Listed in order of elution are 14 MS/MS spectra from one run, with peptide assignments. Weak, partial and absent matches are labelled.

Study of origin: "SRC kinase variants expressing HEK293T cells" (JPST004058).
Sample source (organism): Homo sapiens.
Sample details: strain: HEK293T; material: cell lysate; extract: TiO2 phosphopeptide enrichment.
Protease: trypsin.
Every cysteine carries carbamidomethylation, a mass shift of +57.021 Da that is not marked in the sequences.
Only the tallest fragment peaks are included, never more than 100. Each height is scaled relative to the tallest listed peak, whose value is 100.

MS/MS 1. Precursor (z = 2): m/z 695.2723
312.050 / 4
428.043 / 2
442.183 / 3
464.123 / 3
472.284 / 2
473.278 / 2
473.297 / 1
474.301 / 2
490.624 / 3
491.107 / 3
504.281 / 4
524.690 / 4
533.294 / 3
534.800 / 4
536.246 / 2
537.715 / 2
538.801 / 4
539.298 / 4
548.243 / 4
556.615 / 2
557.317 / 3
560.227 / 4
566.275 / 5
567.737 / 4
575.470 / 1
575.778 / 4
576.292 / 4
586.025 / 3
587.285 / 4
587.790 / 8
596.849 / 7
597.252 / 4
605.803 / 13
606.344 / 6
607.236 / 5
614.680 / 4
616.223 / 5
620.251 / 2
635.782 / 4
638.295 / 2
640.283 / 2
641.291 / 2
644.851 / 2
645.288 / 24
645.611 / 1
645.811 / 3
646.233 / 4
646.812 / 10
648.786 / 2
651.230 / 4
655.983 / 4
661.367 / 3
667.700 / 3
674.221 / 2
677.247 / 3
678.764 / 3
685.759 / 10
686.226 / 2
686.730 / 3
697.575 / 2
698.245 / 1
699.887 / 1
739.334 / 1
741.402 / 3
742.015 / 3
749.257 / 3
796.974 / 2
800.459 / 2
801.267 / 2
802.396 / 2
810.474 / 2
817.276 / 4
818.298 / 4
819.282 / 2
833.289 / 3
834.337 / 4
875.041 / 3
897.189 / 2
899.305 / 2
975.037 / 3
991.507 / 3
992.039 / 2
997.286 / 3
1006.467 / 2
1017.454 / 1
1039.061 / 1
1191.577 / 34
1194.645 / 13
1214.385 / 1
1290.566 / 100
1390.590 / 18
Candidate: EY(ph)NVYQHDEL
Reliability: 30%
Other contenders: EYNVY(ph)QHDEL, probability 30%
Localization is not certain.
What each peak is (first sequence): y5+ 641.291, y8+ 1017.454, b5+ 749.257

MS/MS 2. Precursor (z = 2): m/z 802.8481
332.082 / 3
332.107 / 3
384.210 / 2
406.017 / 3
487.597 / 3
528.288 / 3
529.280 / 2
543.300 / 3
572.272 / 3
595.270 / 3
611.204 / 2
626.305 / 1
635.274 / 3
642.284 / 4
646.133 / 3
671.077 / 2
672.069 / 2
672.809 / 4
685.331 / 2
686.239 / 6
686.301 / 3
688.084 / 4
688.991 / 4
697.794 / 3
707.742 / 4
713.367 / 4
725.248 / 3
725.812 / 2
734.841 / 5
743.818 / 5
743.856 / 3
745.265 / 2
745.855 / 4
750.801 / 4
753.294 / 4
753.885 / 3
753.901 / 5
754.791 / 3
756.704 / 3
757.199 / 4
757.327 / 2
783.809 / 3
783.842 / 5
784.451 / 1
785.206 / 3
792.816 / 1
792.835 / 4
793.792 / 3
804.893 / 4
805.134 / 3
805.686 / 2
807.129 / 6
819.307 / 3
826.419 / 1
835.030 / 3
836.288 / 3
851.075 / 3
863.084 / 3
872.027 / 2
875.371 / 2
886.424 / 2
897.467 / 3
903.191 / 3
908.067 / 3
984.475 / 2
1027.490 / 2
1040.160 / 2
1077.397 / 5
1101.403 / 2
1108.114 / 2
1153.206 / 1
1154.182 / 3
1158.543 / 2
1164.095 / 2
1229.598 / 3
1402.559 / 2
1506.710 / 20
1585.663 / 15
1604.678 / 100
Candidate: GPGGS(ph)QGSQGPSPQGAR
Reliability: 70%
Other contenders: GPGGSQGS(ph)QGPSPQGAR, probability 20%
Localization is not certain.
What each peak is (first sequence): y5+ 528.288, y9+ 897.467, y10+ 984.475, y15++ 725.812, b9+ 836.288, b12+ 1077.397, precursor+ 1604.678

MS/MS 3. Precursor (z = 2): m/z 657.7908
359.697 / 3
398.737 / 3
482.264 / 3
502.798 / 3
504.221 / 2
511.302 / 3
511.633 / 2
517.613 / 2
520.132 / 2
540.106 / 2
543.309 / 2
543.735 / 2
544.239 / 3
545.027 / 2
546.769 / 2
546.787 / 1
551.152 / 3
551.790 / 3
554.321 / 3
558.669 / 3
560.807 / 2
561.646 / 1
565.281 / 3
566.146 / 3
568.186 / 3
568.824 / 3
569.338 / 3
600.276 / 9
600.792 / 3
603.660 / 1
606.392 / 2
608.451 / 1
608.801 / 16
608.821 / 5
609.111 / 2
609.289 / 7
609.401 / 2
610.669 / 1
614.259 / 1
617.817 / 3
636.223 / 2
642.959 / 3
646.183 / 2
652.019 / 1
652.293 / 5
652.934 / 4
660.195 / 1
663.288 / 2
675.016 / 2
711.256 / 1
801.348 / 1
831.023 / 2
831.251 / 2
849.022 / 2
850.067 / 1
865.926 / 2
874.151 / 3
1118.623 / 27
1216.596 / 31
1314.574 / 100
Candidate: DIPRT(ph)PS(ph)RGR
Reliability: 90%
Calculated monoisotopic mass: 1313.5643 Da; Precursor mass error: +2.1 ppm
What each peak is: y5+ 652.293, y8++ 543.735, y9++ 600.276, b5+ 663.288, y5-H3PO4+ 554.321, precursor-H3PO4++ 608.801, precursor+ 1314.574

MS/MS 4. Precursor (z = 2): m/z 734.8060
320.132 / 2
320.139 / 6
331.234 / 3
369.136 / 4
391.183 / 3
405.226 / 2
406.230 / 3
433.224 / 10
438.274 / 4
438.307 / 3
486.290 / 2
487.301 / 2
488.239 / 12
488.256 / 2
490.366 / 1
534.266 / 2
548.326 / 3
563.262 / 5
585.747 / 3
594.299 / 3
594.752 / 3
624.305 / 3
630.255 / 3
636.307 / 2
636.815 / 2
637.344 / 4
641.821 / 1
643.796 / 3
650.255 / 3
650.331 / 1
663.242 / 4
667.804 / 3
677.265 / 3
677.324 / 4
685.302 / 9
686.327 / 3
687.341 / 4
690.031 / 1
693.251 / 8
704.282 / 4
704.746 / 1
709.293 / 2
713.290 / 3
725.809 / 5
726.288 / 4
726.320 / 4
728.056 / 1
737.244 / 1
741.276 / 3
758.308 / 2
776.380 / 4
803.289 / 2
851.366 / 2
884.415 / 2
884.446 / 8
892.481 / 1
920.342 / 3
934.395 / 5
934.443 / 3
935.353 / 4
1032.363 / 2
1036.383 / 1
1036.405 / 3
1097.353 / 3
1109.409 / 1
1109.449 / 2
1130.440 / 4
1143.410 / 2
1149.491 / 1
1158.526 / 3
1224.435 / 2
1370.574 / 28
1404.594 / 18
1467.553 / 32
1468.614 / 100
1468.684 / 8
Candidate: (pyro)-QAHLTNQY(ph)M(ox)QR
Reliability: 90%
Calculated monoisotopic mass: 1467.5966 Da; Precursor mass error: +0.6 ppm
What each peak is: y4+ 693.251, y6+ 935.353, y7+ 1036.383, y8+ 1149.491, b3+ 320.132, b4+ 433.224, b5+ 534.266, b7+ 776.380, a4+ 405.226, precursor-H2O++ 725.809, precursor-NH3++ 726.288, precursor+ 1468.614

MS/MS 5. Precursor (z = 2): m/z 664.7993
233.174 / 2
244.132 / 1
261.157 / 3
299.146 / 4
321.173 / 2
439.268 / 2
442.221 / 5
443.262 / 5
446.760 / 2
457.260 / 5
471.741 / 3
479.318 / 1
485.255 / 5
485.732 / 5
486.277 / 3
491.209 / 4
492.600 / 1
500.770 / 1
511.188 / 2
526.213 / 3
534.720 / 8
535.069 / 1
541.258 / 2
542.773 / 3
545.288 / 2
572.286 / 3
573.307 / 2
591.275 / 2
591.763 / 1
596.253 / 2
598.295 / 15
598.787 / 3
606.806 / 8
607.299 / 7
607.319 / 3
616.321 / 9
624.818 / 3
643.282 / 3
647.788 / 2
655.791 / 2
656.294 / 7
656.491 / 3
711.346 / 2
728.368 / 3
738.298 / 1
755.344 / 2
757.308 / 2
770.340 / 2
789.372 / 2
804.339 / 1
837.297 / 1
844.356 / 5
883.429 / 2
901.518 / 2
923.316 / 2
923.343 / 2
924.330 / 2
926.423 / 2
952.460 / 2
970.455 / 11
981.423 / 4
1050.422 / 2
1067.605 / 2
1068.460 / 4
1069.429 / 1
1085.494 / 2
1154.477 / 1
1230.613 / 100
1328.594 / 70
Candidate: FLSHSTDS(ph)LNK
Reliability: 75%
Other contenders: FLSHST(ph)DSLNK, probability 25%
Localization is not certain.
What each peak is (first sequence): y6+ 757.308, y7+ 844.356, y8+ 981.423, y8++ 491.209, y10++ 591.275, b2+ 261.157, b4+ 485.255, b5+ 572.286, b9+ 1068.460, b9++ 534.720, y2-NH3+ 244.132, y4-H3PO4+ 443.262, y8-H3PO4+ 883.429, y8-H3PO4++ 442.221, y9-NH3++ 526.213, b7-H2O+ 770.340, b9-H3PO4+ 970.455, b9-H2O+ 1050.422, b9-H3PO4++ 485.732, a4+ 457.260, precursor-H2O++ 655.791, precursor-NH3++ 656.294, precursor+ 1328.594

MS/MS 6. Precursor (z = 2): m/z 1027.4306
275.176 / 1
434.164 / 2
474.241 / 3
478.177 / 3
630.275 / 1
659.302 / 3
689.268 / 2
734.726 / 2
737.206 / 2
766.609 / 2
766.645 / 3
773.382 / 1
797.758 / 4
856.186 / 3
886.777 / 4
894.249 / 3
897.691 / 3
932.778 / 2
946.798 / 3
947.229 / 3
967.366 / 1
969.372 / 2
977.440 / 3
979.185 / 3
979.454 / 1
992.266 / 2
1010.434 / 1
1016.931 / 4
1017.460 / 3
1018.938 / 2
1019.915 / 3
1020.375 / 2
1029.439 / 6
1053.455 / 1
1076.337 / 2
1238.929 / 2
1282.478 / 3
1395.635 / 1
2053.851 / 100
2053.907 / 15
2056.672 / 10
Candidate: IGGDAGTSLNSNDYGY(ph)GGQK
Reliability: 85%
Calculated monoisotopic mass: 2052.8426 Da; Precursor mass error: +2.0 ppm
What each peak is: y2+ 275.176, y6+ 689.268, y8+ 967.366, y11+ 1282.478, b8+ 659.302, precursor+ 2053.851

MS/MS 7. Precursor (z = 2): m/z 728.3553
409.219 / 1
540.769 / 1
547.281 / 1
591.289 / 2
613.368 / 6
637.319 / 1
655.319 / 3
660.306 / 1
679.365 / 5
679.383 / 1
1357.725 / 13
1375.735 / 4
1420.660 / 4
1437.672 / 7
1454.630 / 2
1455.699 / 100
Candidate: FQTGNKS(ph)PEVLR
Reliability: 55%
What each peak is: y5+ 613.368, precursor-H3PO4++ 679.365, precursor+ 1455.699

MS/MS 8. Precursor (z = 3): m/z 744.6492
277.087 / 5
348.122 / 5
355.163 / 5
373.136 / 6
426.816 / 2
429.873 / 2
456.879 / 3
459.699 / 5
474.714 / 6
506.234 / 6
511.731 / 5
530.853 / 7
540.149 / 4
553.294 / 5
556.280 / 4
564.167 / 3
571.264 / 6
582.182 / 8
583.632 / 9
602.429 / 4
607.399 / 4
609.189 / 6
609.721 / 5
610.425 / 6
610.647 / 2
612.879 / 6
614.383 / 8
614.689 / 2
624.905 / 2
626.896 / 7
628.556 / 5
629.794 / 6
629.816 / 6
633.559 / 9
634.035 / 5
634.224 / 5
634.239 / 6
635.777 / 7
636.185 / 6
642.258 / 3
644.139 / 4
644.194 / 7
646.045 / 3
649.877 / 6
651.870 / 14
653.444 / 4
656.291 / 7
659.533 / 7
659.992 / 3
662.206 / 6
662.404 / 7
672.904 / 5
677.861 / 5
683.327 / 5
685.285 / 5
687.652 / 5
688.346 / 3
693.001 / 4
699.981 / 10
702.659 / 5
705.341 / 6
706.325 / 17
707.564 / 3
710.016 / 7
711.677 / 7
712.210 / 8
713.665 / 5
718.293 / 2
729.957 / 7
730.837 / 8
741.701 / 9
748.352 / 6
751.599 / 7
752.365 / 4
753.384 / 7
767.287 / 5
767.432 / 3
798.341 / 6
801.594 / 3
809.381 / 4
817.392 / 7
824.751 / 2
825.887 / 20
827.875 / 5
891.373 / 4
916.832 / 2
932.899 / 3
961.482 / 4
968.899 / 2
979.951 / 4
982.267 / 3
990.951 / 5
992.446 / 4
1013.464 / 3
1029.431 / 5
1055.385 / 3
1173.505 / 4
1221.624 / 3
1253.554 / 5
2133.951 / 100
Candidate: SSPET(ph)PPQESTCVDDIHPR
Reliability: 35%
Other contenders: SS(ph)PETPPQESTCVDDIHPR, probability 15%; S(ph)SPETPPQESTCVDDIHPR, probability 10%
Localization is not certain.
What each peak is (first sequence): y6+ 752.365, y8++ 506.234, y14++ 825.887, b5+ 582.182, b18++ 1029.431, y11-NH3++ 656.291, b5-H2O+ 564.167

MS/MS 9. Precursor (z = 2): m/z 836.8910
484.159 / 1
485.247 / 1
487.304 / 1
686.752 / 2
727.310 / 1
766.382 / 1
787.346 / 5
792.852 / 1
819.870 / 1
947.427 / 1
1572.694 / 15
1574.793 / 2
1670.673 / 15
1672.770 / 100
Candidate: SRTAS(ph)LTSAASVDGNR
Reliability: 20%
Other contenders: S(ph)RTASLTSAASVDGNR, probability 15%; SRT(ph)ASLTSAASVDGNR, probability 10%; SRTASLTS(ph)AASVDGNR, probability 5%
Localization is not certain.
What each peak is (first sequence): b5-H3PO4+ 485.247, precursor+ 1672.770

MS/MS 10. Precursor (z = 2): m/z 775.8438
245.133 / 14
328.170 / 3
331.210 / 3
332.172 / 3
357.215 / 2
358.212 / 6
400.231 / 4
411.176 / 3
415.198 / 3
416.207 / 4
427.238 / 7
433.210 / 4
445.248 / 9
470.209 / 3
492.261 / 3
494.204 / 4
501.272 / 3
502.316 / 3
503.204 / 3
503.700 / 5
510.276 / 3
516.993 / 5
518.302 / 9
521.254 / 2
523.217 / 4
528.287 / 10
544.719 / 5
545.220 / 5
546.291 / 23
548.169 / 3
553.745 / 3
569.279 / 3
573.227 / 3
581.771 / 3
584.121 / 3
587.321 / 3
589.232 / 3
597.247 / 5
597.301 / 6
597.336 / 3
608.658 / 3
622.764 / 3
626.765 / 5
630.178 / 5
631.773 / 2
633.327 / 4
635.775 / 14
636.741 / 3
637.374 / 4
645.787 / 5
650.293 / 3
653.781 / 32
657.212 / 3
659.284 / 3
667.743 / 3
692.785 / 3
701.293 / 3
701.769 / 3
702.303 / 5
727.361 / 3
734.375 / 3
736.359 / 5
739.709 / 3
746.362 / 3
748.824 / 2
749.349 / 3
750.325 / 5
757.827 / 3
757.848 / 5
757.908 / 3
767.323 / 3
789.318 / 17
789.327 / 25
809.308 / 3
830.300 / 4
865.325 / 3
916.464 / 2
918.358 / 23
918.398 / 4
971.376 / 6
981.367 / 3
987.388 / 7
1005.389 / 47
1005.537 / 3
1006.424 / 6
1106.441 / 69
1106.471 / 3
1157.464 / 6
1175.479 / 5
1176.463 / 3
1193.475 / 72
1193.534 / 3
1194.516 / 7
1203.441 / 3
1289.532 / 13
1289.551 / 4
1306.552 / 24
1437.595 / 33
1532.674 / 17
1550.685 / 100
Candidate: LMLSTSEY(ph)SQSPK
Reliability: 99%
Calculated monoisotopic mass: 1549.6735 Da; Precursor mass error: -0.3 ppm
What each peak is: y6+ 789.318, y7+ 918.358, y8++ 503.204, y9+ 1106.441, y10+ 1193.475, y10++ 597.247, y11+ 1306.552, y11++ 653.781, y12+ 1437.595, b2+ 245.133, b3+ 358.212, b4+ 445.248, b5+ 546.291, b6+ 633.327, b8+ 1005.389, y8-H2O++ 494.204, y9-H2O++ 544.719, y9-NH3++ 545.220, y10-H2O+ 1175.479, y10-NH3+ 1176.463, b4-H2O+ 427.238, b5-H2O+ 528.287, b8-H2O+ 987.388, b11-H2O+ 1289.532, a5+ 518.302, precursor-NH3++ 767.323, precursor+ 1550.685, int MLST 433.210

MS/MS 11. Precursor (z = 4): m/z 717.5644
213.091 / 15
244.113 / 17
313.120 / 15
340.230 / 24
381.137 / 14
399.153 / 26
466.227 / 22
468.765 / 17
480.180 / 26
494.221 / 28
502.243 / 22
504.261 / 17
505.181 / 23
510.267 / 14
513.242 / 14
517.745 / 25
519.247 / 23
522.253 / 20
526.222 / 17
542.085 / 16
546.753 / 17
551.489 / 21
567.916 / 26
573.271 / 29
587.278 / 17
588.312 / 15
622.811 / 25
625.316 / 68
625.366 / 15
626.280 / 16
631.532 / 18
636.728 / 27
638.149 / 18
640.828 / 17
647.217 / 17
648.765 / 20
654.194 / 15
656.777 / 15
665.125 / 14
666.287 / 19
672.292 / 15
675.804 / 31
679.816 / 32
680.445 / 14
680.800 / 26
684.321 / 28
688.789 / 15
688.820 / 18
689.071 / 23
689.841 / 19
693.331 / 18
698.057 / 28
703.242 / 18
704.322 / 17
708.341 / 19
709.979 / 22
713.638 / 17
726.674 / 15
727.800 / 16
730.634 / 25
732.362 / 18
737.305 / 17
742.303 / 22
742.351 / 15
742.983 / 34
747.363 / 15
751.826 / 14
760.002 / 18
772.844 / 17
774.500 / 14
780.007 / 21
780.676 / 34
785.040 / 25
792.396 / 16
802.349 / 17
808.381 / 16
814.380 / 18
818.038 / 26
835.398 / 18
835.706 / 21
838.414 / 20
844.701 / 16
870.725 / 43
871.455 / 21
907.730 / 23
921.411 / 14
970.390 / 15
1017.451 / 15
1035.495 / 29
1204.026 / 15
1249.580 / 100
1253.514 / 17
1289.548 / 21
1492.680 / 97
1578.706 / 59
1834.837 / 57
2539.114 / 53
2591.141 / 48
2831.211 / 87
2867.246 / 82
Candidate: EEASLLSHS(ph)PGTSNQSQPCS(ph)PKPIR
Reliability: 40%
Other contenders: EEAS(ph)LLSHSPGTSNQSQPCS(ph)PKPIR, probability 30%; EEASLLS(ph)HSPGTSNQSQPCS(ph)PKPIR, probability 5%
Localization is not certain.
What each peak is (first sequence): y8++ 517.745, y10+ 1249.580, y13+ 1578.706, y19+++ 742.303, y20+++ 780.007, b12+ 1289.548, b13++ 688.789, y8-NH3+ 1017.451, y8-H3PO4++ 468.765, y9-NH3++ 573.271, y11-NH3++ 680.800, y23-H2O+ 2591.141, b4-H2O+ 399.153, b6-H2O+ 625.316, b14-NH3++ 737.305, precursor+ 2867.246, int LSHS(ph) 505.181

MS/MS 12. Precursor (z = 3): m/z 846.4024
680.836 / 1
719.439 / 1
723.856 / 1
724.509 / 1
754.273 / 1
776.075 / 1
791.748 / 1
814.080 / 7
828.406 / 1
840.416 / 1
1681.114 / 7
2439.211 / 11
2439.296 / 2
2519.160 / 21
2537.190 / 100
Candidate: QSQQPMKPIS(ph)PVKDPVS(ph)PASQK
Reliability: 35%
Other contenders: QSQQPMKPISPVKDPVS(ph)PAS(ph)QK, probability 10%; QSQQPMKPIS(ph)PVKDPVSPAS(ph)QK, probability 10%
Localization is not certain.
What each peak is (first sequence): b7+ 828.406, precursor+ 2537.190

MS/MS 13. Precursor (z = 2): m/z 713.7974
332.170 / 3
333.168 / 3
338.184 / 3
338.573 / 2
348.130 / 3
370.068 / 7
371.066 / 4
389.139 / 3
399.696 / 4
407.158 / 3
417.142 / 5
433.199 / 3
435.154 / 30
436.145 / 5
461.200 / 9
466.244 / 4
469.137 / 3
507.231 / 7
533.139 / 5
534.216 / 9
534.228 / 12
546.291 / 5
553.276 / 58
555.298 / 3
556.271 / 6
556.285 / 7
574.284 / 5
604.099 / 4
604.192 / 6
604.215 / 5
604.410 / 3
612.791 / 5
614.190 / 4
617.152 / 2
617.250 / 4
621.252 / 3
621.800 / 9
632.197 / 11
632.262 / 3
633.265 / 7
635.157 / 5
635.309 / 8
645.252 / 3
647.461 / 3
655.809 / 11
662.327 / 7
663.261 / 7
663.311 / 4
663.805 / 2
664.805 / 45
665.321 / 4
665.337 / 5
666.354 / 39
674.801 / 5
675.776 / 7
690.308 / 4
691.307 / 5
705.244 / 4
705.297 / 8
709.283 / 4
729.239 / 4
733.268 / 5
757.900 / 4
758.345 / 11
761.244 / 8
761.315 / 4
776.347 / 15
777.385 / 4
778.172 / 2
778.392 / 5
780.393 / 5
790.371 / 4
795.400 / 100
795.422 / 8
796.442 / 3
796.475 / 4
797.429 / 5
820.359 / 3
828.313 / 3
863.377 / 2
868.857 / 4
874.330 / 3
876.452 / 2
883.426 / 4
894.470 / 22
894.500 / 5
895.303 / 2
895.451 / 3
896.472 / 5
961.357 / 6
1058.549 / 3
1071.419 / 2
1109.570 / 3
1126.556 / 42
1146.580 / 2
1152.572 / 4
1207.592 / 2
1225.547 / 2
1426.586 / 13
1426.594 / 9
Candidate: SDS(ph)YVELSQYR
Reliability: 90%
Other contenders: S(ph)DSYVELSQYR, probability 5%
Localization is not certain.
Calculated monoisotopic mass: 1425.5813 Da; Precursor mass error: -0.8 ppm
What each peak is (first sequence): y2+ 338.184, y3+ 466.244, y4+ 553.276, y5+ 666.354, y6+ 795.400, y7+ 894.470, b3+ 370.068, b5+ 632.197, b6+ 761.244, b7+ 874.330, b8+ 961.357, y6-H2O+ 777.385, y7-H2O+ 876.452, y9-H3PO4+ 1126.556, b4-H3PO4+ 435.154, b5-H3PO4+ 534.216, b5-H2O+ 614.190, b6-H3PO4+ 663.261, b7-H3PO4+ 776.347, b8-H3PO4+ 863.377, b9-H2O+ 1071.419, precursor-H3PO4++ 664.805, precursor-NH3++ 705.297, precursor+ 1426.594

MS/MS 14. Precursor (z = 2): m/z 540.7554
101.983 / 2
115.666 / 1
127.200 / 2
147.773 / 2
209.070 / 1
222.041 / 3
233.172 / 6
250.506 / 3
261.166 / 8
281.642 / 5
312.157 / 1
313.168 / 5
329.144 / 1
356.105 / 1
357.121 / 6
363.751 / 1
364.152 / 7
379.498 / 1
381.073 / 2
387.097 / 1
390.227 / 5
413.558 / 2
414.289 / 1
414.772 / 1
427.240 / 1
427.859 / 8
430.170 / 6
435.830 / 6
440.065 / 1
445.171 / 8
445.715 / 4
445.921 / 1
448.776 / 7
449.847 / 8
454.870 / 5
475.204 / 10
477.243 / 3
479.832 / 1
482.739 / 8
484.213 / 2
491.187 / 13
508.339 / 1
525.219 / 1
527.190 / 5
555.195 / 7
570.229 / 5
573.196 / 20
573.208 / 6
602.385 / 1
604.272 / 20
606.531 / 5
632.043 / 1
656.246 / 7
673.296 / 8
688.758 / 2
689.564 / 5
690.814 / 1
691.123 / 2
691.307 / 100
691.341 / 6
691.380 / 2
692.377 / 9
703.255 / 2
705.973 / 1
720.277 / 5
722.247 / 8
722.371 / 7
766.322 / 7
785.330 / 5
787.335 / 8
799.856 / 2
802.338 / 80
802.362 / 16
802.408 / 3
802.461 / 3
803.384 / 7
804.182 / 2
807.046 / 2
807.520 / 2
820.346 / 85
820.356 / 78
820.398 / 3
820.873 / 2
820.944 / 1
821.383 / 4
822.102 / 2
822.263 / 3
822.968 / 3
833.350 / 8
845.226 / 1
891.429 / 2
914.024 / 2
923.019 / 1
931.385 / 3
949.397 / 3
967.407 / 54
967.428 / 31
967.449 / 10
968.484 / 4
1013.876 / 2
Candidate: LFESLY(ph)TK
Reliability: 99%
Calculated monoisotopic mass: 1079.4940 Da; Precursor mass error: +2.1 ppm
What each peak is: y3+ 491.187, y4+ 604.272, y5+ 691.307, y6+ 820.346, y7+ 967.428, y7++ 484.213, b4+ 477.243, b6+ 833.350, y5-H2O+ 673.296, y6-H2O+ 802.338, y7-H2O+ 949.397, y7-H2O++ 475.204, int LY(ph) 357.121, int FES 364.152, int ESLY(ph) 573.196